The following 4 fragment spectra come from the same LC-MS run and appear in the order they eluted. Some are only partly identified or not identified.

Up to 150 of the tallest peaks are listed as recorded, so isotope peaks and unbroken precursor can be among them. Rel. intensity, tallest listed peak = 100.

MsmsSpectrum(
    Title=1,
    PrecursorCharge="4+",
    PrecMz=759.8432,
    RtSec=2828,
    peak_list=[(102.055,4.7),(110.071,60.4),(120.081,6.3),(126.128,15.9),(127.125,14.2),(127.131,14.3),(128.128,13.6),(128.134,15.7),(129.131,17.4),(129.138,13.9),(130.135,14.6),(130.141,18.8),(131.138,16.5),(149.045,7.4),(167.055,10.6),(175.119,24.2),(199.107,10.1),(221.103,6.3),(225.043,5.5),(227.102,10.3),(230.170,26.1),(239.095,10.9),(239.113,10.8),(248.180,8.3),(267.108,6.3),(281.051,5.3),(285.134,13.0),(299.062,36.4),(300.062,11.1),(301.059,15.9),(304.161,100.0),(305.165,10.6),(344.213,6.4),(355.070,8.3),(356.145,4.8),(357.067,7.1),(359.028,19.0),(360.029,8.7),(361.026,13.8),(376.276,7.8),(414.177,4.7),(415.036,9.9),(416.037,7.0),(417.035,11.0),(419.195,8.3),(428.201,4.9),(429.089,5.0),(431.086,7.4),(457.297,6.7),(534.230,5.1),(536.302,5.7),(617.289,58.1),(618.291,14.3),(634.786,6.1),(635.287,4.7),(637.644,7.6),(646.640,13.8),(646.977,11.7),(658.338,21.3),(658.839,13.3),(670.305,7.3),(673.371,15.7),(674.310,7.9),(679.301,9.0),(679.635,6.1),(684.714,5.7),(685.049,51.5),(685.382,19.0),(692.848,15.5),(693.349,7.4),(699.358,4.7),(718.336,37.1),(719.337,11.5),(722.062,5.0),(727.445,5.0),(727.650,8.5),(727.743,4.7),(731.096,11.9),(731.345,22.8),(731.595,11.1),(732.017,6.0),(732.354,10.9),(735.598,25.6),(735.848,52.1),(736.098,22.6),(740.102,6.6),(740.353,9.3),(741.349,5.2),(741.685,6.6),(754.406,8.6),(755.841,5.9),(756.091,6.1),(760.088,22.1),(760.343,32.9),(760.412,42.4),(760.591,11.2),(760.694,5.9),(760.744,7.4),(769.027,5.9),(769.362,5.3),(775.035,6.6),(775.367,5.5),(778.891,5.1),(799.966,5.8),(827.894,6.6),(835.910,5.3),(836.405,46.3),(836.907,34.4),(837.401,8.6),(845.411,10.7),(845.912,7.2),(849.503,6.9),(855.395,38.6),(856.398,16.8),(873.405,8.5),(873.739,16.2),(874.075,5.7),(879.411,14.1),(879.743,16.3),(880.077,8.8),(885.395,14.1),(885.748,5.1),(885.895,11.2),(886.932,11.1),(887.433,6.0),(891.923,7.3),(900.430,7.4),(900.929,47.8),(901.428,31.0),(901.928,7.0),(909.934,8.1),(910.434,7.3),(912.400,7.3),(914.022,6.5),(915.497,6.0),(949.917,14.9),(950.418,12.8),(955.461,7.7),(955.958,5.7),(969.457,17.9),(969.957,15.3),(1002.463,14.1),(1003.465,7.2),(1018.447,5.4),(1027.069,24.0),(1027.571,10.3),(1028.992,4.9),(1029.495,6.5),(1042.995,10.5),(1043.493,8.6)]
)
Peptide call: [+229.1629]-NLSELEREDS[+79.9663]TANEHFHTPTDER
Probability: 0.95
Modifications: a TMT 6/10/11-plex tag on the N-terminus and phosphorylation on S10
Residues the ladder does not order: S3-E4, L5-E6, E8-D9, S10-N13, E14-H15, P19-D21
Matched peaks: 304.16: y2, 110.07: Imm-H, 617.29: y5, 855.40: y7, 718.34: y6, 230.17: intact tag, 175.12: y1, 658.34: b9²⁺, 130.14: reporter ion, 129.13: reporter ion, 856.40: y7+i, 131.14: reporter ion, 126.13: reporter ion, 673.37: b4, 128.13: reporter ion, 692.85: b10-H3PO4²⁺, 130.14: reporter ion, 618.29: y5+i, 127.13: reporter ion, 127.13: reporter ion, 1002.46: y8, 129.14: reporter ion, 128.13: reporter ion, 658.84: b9²⁺+i, 719.34: y6+i, 305.17: y2+i, 693.35: b10-H3PO4²⁺+i, 900.43: b14-H3PO4²⁺, 1003.47: y8+i, 457.30: b2, 344.21: b1, 120.08: Imm-F, 634.79: y10²⁺, 915.50: b6, 536.30: b7²⁺, 835.91: b13-H3PO4²⁺, 778.89: b12-H3PO4²⁺, 428.20: y7²⁺, 635.29: y10²⁺+i, 102.06: Imm-E, 414.18: internal-EHF

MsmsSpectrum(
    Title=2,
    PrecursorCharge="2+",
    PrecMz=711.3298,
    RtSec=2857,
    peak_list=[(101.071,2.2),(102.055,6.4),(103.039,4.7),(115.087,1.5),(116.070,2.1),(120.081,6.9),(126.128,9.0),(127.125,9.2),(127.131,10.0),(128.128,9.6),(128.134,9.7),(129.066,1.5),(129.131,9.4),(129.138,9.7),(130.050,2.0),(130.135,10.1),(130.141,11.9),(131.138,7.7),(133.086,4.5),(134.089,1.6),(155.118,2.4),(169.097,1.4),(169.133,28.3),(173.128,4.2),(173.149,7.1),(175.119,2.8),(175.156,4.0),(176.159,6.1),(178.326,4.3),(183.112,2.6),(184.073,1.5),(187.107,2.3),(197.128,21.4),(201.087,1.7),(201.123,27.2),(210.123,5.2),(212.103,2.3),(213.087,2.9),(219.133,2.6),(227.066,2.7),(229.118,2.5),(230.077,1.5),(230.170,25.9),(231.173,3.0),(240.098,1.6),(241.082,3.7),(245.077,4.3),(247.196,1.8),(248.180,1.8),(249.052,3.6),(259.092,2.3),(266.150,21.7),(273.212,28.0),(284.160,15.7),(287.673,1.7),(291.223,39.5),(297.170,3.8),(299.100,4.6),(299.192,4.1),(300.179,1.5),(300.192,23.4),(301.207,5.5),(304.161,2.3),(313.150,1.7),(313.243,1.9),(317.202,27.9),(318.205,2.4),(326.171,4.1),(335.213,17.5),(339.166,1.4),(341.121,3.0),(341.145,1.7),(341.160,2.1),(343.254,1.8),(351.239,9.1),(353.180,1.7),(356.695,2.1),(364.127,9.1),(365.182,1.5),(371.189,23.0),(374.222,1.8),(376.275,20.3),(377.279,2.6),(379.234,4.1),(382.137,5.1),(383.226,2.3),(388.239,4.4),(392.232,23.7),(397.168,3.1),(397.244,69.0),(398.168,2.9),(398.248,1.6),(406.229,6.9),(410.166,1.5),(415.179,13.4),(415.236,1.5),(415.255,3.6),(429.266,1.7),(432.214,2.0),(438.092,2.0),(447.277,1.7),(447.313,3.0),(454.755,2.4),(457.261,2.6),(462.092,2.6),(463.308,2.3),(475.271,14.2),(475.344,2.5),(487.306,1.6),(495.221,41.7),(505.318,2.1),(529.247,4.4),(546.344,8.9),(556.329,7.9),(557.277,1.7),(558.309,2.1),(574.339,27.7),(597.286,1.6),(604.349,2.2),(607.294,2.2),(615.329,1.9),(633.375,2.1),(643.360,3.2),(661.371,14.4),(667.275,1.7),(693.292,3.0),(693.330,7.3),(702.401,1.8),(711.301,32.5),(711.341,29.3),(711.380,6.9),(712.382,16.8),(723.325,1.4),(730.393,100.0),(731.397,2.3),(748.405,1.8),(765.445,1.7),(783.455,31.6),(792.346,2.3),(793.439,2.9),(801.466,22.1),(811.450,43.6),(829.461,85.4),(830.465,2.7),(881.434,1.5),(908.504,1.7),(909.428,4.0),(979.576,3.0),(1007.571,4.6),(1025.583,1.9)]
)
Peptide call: [+229.1629]-ASSVSS[+79.9663]VPVS[+79.9663]I
Probability: 0.95
Also possible: [+229.1629]-ASSVS[+79.9663]SVPVS[+79.9663]I (0.05)
The peaks do not settle the modification site.
Modifications: a TMT 6/10/11-plex tag on the N-terminus, phosphorylation on S6 and phosphorylation on S10
Organism: Mus musculus
Residues the ladder does not order: S6-V7, P8-V9, S10-I11
Matched peaks (first sequence): 730.39: b6-H3PO4, 829.46: b7-H3PO4, 397.24: y4-H3PO4, 495.22: y4, 169.13: internal-VP-CO, 273.21: a1, 574.34: b4, 201.12: y2-H3PO4, 230.17: intact tag, 300.19: y3-H3PO4, 197.13: internal-VP, 661.37: b5, 475.27: b3, 130.14: reporter ion, 130.14: reporter ion, 127.13: reporter ion, 129.14: reporter ion, 128.13: reporter ion, 128.13: reporter ion, 129.13: reporter ion, 127.13: reporter ion, 364.13: internal-S[+79.9663]VP, 126.13: reporter ion, 546.34: a4, 556.33: b4-H2O, 131.14: reporter ion, 301.21: b1, 299.10: y2, 388.24: b2, 909.43: b7-H2O, 643.36: b5-H2O, 231.17: intact tag+i, 830.47: b7-H3PO4+i, 457.26: b3-H2O, 731.40: b6-H3PO4+i, 187.11: internal-SV, 633.38: a5, 1025.58: b9-H3PO4, 447.28: a3, 398.25: y4-H3PO4+i, 169.10: internal-SV-H2O

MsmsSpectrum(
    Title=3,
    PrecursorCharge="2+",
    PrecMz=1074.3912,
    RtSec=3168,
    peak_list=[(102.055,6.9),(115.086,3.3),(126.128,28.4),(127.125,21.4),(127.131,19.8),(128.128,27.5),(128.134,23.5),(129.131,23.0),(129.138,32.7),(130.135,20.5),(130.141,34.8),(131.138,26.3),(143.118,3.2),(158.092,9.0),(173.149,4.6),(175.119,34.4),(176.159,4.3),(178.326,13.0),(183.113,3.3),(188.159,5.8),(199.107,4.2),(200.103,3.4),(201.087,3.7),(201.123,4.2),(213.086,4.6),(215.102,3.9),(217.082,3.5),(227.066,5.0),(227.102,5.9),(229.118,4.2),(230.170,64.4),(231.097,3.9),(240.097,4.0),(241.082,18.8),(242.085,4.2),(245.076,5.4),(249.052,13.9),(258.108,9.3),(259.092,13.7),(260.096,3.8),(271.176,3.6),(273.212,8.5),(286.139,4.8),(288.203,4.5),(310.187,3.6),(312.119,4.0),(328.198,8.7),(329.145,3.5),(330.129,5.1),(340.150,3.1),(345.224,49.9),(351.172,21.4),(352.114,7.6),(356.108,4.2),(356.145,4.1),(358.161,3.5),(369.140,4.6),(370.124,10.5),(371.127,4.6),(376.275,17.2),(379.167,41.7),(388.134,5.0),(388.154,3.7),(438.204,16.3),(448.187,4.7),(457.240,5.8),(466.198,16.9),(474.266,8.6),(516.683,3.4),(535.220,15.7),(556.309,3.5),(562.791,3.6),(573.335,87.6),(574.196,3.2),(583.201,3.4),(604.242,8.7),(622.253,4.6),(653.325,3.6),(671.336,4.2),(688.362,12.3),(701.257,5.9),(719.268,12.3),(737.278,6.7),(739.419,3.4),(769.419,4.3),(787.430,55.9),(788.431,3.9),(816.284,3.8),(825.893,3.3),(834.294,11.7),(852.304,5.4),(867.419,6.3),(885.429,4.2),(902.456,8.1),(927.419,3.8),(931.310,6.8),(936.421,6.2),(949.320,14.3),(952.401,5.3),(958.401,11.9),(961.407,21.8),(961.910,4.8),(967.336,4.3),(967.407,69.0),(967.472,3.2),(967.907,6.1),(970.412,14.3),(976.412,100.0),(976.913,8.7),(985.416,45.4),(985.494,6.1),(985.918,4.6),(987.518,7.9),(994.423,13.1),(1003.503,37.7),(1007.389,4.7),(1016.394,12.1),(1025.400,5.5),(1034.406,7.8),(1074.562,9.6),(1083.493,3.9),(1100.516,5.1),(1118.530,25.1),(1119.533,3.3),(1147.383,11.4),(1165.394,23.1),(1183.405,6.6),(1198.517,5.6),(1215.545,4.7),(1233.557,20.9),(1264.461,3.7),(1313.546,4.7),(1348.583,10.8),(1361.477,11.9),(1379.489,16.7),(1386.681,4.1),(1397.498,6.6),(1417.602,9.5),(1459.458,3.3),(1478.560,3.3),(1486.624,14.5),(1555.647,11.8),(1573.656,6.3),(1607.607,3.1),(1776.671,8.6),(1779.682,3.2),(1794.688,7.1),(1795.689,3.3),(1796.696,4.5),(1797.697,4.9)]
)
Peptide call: [+229.1629]-C[+45.9877]SS[+79.9663]S[+79.9663]DDDTDVDVEGLR
Probability: 0.85
Also possible: [+229.1629]-C[+45.9877]SS[+79.9663]SDDDT[+79.9663]DVDVEGLR (0.10)
The peaks do not settle the modification site.
Modifications: a TMT 6/10/11-plex tag on the N-terminus, methylthio (MMTS) blocking on C1, phosphorylation on S3 and phosphorylation on S4
Organism: Mus musculus
Residues the ladder does not order: none
Matched peaks (first sequence): 573.34: y5, 230.17: intact tag, 787.43: y7, 345.22: y3, 379.17: b1, 1003.50: y9, 130.14: reporter ion, 175.12: y1, 129.14: reporter ion, 126.13: reporter ion, 128.13: reporter ion, 131.14: reporter ion, 1118.53: y10, 128.13: reporter ion, 129.13: reporter ion, 351.17: a1, 127.13: reporter ion, 1233.56: y11, 130.14: reporter ion, 127.13: reporter ion, 466.20: b2, 438.20: a2, 535.22: b3-H3PO4, 688.36: y6, 1348.58: y12, 1417.60: y13-H3PO4, 158.09: y1-NH3, 328.20: y3-NH3, 474.27: y4, 902.46: y8, 102.06: Imm-E, 985.49: y9-H2O, 457.24: y4-NH3, 1025.40: parent-H3PO4²⁺, 330.13: internal-DVD, 1100.52: y10-H2O, 286.14: internal-VEG, 448.19: b2-H2O, 1215.55: y11-H2O, 288.20: y2, 769.42: y7-H2O, 885.43: y8-NH3, 671.34: y6-NH3, 788.43: y7+i, 271.18: y2-NH3, 556.31: y5-NH3, 1119.53: y10+i

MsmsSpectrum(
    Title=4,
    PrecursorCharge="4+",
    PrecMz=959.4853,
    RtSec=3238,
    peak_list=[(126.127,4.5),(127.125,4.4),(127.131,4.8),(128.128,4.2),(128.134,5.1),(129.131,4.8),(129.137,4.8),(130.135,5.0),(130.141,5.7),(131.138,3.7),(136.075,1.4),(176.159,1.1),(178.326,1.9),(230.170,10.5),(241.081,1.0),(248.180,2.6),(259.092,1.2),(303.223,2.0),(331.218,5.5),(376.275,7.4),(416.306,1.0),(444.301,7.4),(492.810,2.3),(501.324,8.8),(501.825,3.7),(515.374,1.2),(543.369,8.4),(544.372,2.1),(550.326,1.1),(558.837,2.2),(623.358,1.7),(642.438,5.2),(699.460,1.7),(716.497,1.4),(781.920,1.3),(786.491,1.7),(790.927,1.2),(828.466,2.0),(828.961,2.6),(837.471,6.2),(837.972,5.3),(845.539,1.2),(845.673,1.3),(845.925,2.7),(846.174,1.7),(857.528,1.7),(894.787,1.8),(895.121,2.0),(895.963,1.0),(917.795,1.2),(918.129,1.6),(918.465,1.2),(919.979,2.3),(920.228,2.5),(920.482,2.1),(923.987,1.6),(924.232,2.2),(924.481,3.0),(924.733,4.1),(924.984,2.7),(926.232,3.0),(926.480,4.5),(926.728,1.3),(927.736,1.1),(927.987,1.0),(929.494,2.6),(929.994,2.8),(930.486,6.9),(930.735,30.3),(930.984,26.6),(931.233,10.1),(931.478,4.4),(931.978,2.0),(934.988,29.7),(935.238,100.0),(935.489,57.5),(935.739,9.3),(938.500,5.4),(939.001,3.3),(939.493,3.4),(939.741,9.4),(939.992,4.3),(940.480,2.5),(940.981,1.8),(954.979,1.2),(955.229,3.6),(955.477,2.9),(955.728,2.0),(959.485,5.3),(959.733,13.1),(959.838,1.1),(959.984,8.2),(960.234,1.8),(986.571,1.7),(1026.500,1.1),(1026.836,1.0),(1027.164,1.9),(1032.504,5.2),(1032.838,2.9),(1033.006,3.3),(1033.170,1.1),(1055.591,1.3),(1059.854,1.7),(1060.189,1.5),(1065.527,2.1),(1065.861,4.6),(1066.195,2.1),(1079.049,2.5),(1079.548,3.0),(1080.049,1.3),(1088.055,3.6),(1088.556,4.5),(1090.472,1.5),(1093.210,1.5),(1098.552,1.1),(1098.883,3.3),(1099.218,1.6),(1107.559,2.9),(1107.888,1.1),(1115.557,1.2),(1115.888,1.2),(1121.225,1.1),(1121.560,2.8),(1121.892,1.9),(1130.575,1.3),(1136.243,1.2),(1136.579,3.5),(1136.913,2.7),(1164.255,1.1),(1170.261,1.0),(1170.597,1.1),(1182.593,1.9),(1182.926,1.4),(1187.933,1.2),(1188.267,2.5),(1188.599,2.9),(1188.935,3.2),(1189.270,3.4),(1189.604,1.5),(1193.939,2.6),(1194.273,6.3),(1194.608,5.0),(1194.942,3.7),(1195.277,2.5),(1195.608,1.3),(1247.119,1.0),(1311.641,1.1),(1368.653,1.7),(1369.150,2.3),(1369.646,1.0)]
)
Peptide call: [+229.1629]-TLVVGSAES[+79.9663]YTSRPSDSDVSLEEDREALRK[+229.1629]
Probability: 0.30
Also possible: [+229.1629]-TLVVGSAESYTSRPSDS[+79.9663]DVSLEEDREALRK[+229.1629] (0.25); [+229.1629]-TLVVGSAESYTSRPS[+79.9663]DSDVSLEEDREALRK[+229.1629] (0.20); [+229.1629]-TLVVGSAESYTS[+79.9663]RPSDSDVSLEEDREALRK[+229.1629] (0.15)
The peaks do not settle the modification site.
Organism: Mus musculus
Matched peaks (first sequence): 935.24: parent-H3PO4⁴⁺+i, 935.49: parent-H3PO4⁴⁺+2i, 934.99: parent-H3PO4⁴⁺, 959.73: parent⁴⁺+i, 230.17: intact tag, 935.74: parent-H3PO4⁴⁺+3i, 501.32: y6²⁺, 543.37: b3, 959.98: parent⁴⁺+2i, 376.28: y1, 444.30: b2, 837.47: y12²⁺, 130.14: reporter ion, 331.22: b1, 938.50: y14²⁺, 959.49: parent⁴⁺, 837.97: y12²⁺+i, 642.44: b4, 1032.50: b18-H3PO4²⁺, 128.13: reporter ion, 130.14: reporter ion, 129.14: reporter ion, 127.13: reporter ion, 129.13: reporter ion, 126.13: reporter ion, 1088.56: y17²⁺+i, 127.13: reporter ion, 128.13: reporter ion, 131.14: reporter ion, 501.83: y6²⁺+i, 955.23: parent-NH3⁴⁺, 1088.06: y17²⁺, 939.00: y14²⁺+i, 1033.01: b18-H3PO4²⁺+i, 1079.55: y17-H2O²⁺+i, 955.48: parent-NH3⁴⁺+i, 929.99: y14-H2O²⁺+i, 828.96: y12-NH3²⁺, 929.49: y14-H2O²⁺, 1079.05: y17-H2O²⁺, 492.81: y6-NH3²⁺, 1369.15: b24-H3PO4²⁺+i, 558.84: y7²⁺, 544.37: b3+i, 828.47: y12-H2O²⁺, 955.73: parent-NH3⁴⁺+2i, 303.22: a1, 895.12: y21³⁺+i, 960.23: parent⁴⁺+3i, 894.79: y21³⁺, 623.36: y8²⁺, 986.57: b8, 857.53: b7, 786.49: b6, 699.46: b5, 1368.65: b24-H3PO4²⁺, 716.50: y4, 136.08: Imm-Y, 1080.05: y17-H2O²⁺+2i, 1055.59: b9-H3PO4, 781.92: b13-H3PO4²⁺, 954.98: parent-H2O⁴⁺, 515.37: a3, 845.54: y5, 550.33: y7-NH3²⁺, 1369.65: b24-H3PO4²⁺+2i, 416.31: a2

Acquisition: The biological material was derived from Mus musculus. For digestion, trypsin was used. Instrument used: Orbitrap Fusion Lumos.